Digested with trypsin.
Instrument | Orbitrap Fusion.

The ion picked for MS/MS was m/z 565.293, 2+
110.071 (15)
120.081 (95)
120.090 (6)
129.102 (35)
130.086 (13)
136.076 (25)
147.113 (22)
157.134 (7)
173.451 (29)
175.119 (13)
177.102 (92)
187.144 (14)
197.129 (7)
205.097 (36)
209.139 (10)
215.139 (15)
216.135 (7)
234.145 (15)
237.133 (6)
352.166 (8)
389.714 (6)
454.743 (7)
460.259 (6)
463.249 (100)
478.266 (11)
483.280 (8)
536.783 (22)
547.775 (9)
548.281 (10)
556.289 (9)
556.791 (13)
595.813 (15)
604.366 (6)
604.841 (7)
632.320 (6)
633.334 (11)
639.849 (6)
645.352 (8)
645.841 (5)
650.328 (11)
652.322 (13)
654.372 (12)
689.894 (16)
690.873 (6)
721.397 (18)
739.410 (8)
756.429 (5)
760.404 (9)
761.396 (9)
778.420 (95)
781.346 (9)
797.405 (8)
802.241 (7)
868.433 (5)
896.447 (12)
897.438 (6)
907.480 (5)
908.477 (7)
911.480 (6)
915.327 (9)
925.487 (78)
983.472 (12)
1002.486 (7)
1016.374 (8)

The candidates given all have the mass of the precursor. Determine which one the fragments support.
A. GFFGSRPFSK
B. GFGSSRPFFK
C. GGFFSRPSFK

Pick A, GFFGSRPFSK. Matching the b and y ions to the spectrum gives 14 for A, 6 for B and 6 for C.

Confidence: very strong
Explained peaks:
y1 147.113
y2 234.145
y4 478.266
y6 721.397
y7 778.420
y7++ 389.714
y8 925.487
y8++ 463.249
y9++ 536.783
b2 205.097
b3 352.166
b6 652.322
b8 896.447
b9 983.472
y1-H2O 129.102
y1-NH3 130.086
y2-H2O 216.135
y4-H2O 460.259
y7-H2O 760.404
y7-NH3 761.396
y8-H2O 907.480
a2 177.102
p-H2O++ 556.289
imm(F) 120.081